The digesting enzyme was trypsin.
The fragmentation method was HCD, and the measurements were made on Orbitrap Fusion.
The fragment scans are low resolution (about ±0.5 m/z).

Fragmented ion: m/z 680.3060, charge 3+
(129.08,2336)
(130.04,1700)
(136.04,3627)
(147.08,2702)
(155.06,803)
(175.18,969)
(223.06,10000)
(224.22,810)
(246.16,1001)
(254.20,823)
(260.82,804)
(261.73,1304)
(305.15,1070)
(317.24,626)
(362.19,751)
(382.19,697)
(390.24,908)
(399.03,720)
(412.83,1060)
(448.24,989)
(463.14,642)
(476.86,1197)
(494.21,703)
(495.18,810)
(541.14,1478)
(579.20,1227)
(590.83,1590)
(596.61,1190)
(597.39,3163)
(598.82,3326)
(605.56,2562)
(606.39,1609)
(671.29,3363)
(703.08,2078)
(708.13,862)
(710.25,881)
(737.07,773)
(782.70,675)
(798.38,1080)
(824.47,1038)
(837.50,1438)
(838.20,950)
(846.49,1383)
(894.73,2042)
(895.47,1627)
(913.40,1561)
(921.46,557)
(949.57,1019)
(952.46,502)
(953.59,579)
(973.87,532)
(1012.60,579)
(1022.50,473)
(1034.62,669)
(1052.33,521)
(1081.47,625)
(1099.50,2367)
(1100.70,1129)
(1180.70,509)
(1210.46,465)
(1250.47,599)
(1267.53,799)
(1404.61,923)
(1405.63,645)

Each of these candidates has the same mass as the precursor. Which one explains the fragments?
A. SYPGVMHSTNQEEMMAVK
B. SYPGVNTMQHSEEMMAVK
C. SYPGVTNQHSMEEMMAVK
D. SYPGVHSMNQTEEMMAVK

SYPGVMHSTNQEEMMAVK, labeled A. Matched b and y ions by option: 15 for A, 11 for B, 12 for C and 13 for D.

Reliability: near certain, 99%
Fragment assignments:
147.08 y(1)+ +K
246.16 y(2)+ +V
317.24 y(3)+ +A
448.24 y(4)+ +M
579.20 y(5)+ +M
708.13 y(6)+ +E
837.50 y(7)+ +E
1180.70 y(10)+ +TNQ
590.83 y(10)++
1267.53 y(11)+ +S
1404.61 y(12)+ +H
703.08 y(12)++
846.49 y(15)++ +GVM
894.73 y(16)++ +P
597.39 y(16)+++
129.08 y(1)-H2O+
1250.47 y(11)-NH3+
223.06 a(2)+
136.04 Imm-Y
1405.63 y(12)+ isotope